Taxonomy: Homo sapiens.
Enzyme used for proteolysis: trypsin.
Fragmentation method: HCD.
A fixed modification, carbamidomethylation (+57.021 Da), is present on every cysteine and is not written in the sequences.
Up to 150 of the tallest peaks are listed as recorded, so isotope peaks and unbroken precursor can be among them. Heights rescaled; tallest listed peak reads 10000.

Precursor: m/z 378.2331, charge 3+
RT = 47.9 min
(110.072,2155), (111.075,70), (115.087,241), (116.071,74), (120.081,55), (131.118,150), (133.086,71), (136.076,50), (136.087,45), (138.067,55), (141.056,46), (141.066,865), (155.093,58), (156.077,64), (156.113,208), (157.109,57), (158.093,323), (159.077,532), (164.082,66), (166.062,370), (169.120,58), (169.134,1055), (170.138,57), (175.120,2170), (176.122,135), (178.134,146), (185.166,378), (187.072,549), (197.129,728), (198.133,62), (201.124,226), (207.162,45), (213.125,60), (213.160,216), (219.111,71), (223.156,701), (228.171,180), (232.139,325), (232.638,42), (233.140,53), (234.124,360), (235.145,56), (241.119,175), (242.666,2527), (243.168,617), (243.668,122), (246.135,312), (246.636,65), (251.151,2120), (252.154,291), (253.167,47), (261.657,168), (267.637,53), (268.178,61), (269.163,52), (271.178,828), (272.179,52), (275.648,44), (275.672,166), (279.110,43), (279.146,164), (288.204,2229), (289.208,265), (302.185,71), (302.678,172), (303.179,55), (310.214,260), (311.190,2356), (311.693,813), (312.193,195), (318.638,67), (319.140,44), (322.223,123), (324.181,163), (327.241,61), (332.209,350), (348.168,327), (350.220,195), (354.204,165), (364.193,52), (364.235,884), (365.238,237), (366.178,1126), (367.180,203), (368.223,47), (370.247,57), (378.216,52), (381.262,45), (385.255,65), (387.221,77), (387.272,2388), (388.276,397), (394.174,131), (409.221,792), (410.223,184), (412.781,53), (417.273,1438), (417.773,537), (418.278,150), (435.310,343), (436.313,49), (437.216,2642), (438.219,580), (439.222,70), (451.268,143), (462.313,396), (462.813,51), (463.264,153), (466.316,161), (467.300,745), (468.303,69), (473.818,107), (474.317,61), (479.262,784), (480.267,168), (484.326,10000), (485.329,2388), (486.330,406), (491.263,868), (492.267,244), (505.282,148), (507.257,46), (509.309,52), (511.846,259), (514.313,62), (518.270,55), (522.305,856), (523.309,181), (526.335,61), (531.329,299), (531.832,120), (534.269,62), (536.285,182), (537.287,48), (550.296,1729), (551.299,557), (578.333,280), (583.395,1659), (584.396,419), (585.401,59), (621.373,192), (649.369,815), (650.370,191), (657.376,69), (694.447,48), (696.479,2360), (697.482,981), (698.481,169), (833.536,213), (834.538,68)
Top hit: ADIHLVPVLR
How sure: secure
Modified residues: none | Elemental formula: C52H89N15O13 | Theoretical neutral mass: 1131.6764 Da | Precursor error: +0.9 ppm | Cleavages seen: 9 of 9 | Taxon: Homo sapiens | Observed mass: 1131.677 Da
Ion assignments: 110.072 -> Imm-H, 111.075 -> Imm-H iso1, 157.109 -> y1-H2O, 158.093 -> y1-NH3, 159.077 -> a2, 169.134 -> internal VP-CO, 170.138 -> internal VP-CO iso1, 175.120 -> y1, 176.122 -> y1 iso1, 185.166 -> internal LV-CO, 187.072 -> b2, 197.129 -> internal VP, 198.133 -> internal VP iso1, 213.160 -> internal LV, 219.111 -> b4²⁺, 223.156 -> internal IH-CO, 242.666 -> y4²⁺, 243.168 -> y4²⁺ iso1, 243.668 -> y4²⁺ iso2, 251.151 -> internal IH, 252.154 -> internal IH iso1, 271.178 -> y2-NH3, 272.179 -> y2-NH3 iso1, 288.204 -> y2, 289.208 -> y2 iso1, 310.214 -> internal LVP, 350.220 -> internal HLV, 364.235 -> internal IHL, 365.238 -> internal IHL iso1, 366.178 -> internal DIH, 367.180 -> internal DIH iso1, 370.247 -> y3-NH3, 387.272 -> y3, 388.276 -> y3 iso1, 409.221 -> a4, 410.223 -> a4 iso1, 417.273 -> y7²⁺, 417.773 -> y7²⁺ iso1, 418.278 -> y7²⁺ iso2, 437.216 -> b4, 438.219 -> b4 iso1, 439.222 -> b4 iso2, 466.316 -> y4-H2O, 467.300 -> y4-NH3, 468.303 -> y4-NH3 iso1, 473.818 -> y8²⁺, 474.317 -> y8²⁺ iso1, 479.262 -> internal DIHL, 480.267 -> internal DIHL iso1, 484.326 -> y4, 485.329 -> y4 iso1, 486.330 -> y4 iso2, 522.305 -> a5, 523.309 -> a5 iso1, 531.329 -> y9²⁺, 531.832 -> y9²⁺ iso1, 550.296 -> b5, 551.299 -> b5 iso1, 583.395 -> y5, 584.396 -> y5 iso1, 585.401 -> y5 iso2, 621.373 -> a6, 649.369 -> b6, 650.370 -> b6 iso1, 696.479 -> y6, 697.482 -> y6 iso1, 698.481 -> y6 iso2, 833.536 -> y7, 834.538 -> y7 iso1